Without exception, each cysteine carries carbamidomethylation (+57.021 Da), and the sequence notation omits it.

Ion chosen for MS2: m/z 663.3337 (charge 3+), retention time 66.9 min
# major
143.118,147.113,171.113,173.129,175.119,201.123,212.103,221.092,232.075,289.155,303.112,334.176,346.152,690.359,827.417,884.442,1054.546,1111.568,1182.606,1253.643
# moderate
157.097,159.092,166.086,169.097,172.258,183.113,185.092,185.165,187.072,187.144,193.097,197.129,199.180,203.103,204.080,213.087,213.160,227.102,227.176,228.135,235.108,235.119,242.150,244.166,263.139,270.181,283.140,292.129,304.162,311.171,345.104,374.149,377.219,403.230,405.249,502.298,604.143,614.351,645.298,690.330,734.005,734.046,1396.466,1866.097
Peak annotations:
ion	m/z
y1 +R	175.119
y2 +E	304.162
y3 +V	403.230
y4 +V	502.298
y6 +GM	690.359
y7 +H	827.417
y8 +G	884.442
y10 +GL	1054.546
y11 +G	1111.568
y12 +A	1182.606
y13 +A	1253.643
b2 +YG	221.092
b3 +L	334.176
a2	193.097
internal GL-CO	143.118
internal GL	171.113
internal LV-CO	185.165
internal AC-CO	204.080
internal LV	213.160
internal GGL	228.135
internal AC	232.075
internal VAA	242.150
internal GLV	270.181
internal AAC	303.112
internal AACA	374.149
Peptide: YGLVAACAAGGLGHGMVVER
Probability: 0.99
Modifications: only the fixed ones | Molecular formula: C85H138N26O25S2 | Mass error: +1.2 ppm | Bonds covered: 13 of 19 | Order not fixed by the main ion series: Y1-G2, V4-C7, G11-L12, G15-M16

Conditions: The sample was digested using trypsin. The instrument used was Q Exactive.